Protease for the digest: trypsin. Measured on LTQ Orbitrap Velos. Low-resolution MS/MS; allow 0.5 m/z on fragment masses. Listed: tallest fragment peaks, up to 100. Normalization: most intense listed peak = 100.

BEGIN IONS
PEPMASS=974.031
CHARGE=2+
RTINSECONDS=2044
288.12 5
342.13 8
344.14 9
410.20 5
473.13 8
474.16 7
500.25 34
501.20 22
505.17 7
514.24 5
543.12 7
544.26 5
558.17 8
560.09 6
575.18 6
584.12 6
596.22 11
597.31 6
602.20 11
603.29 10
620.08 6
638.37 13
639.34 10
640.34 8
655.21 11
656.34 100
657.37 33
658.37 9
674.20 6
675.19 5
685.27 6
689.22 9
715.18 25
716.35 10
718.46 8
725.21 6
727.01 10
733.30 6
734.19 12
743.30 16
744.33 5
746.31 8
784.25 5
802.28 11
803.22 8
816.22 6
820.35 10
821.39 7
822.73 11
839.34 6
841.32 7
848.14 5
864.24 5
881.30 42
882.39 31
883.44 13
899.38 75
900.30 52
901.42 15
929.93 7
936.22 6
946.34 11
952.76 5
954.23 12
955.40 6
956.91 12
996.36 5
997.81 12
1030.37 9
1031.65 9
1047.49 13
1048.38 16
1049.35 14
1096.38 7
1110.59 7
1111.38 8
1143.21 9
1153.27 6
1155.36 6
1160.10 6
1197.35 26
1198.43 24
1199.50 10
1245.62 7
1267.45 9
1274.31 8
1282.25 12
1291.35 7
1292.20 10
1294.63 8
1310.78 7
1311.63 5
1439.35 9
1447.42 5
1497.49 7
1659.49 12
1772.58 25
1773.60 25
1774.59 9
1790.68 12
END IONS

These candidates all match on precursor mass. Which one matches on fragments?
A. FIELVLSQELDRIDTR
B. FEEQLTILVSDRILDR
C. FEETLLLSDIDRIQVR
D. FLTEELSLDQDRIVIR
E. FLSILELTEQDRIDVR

Candidate D, FLTEELSLDQDRIVIR. How many b and y ions does each candidate match? 5 for A, 5 for B, 6 for C, 12 for D and 7 for E.

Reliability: high, 99%
Identified fragments:
288.12  y(2)
500.25  y(4)
656.34  y(5)
899.38  y(7)
620.08  b(5)
733.30  b(6)
820.35  b(7)
1048.38  b(9)
1291.35  b(11)
638.37  y(5)-H2O
996.36  y(8)-H2O
1110.59  y(9)-NH3
655.21  y(11)-H2O++
344.14  b(3)-H2O
473.13  b(4)-H2O
602.20  b(5)-H2O
715.18  b(6)-H2O
802.28  b(7)-H2O
1030.37  b(9)-H2O
657.37  y(5) iso1
716.35  b(6)-H2O iso1
900.30  y(7) iso1